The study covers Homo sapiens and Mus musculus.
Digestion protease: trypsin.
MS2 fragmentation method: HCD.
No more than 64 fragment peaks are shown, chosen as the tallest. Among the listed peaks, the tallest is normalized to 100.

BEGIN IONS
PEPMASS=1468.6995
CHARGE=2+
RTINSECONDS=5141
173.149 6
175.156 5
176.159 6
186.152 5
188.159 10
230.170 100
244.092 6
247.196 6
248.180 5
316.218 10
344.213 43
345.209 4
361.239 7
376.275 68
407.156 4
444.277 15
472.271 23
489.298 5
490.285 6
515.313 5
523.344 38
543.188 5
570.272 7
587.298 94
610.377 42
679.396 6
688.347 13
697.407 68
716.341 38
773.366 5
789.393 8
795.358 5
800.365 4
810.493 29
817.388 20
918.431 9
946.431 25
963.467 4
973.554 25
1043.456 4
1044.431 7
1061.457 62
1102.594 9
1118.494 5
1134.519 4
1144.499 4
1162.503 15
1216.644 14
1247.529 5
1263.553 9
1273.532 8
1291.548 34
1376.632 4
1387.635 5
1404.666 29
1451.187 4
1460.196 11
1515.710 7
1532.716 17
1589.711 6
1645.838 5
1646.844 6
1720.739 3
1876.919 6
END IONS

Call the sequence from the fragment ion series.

For the precursor at m/z 1468.6995 in charge state 2+, the neutral mass is 2935.384 Da.

Reading from the C-terminal end, the y series starts at water plus a proton (19.018):
y1 376.275: +357.257 = K(+229.16)
y2 523.344: +147.069 = F
y3 610.377: +87.033 = S
y4 697.407: +87.030 = S
y5 810.493: +113.086 = L/I
y6 973.554: +163.061 = Y
y7 1102.594: +129.040 = E
y8 1216.644: +114.050 = N
y? 1645.838: +429.194 = a gap, left open
MH+ minus the last y ion: 1290.55 = a gap, left open

Reading from the N-terminal end, the b series starts at a proton (1.007):
b1 344.213: +343.206 = N with the terminal +229.16
b2 472.271: +128.058 = Q
b3 587.298: +115.027 = D
b4 716.341: +129.043 = E
b5 817.388: +101.047 = T
b6 946.431: +129.043 = E
b7 1061.457: +115.026 = D
b8 1162.503: +101.046 = T
b9 1291.548: +129.045 = E
b? 1589.711: +298.163 = a gap, left open
b? 1720.739: +131.028 = M

So far the sequence reads [TMT6plex]-NQDETEDTE[298.163 Da]MNEYLSSFK[TMT6plex], with masses in place of the unread parts. Each L may be isoleucine.

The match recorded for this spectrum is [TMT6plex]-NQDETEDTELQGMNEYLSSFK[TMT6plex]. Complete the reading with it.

298.163: LQG, 298.164 by calculation
The peptide's calculated mass is 2935.380 Da.

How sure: high, 99%
Fragment matches: 230.170 cleaved tag, 587.298 b3, 697.407 y4, 376.275 y1, 1061.457 b7, 344.213 b1, 610.377 y3, 523.344 y2, 716.341 b4, 1291.548 b9, 810.493 y5, 973.554 y6, 946.431 b6, 472.271 b2, 817.388 b5, 1162.503 b8, 444.277 a2, 1216.644 y8, 688.347 a4, 316.218 a1, 1102.594 y7, 1263.553 a9, 918.431 a6, 1273.532 b9-18, 789.393 a5, 1044.431 b7-17, 570.272 b3-17, 1646.844 y12 iso1, 244.092 int(QD), 1589.711 b12, 679.396 y4-18, 1645.838 y12, 1144.499 b8-18, 800.365 b5-17, 1043.456 b7-18, 407.156 int(NEY), 1720.739 b13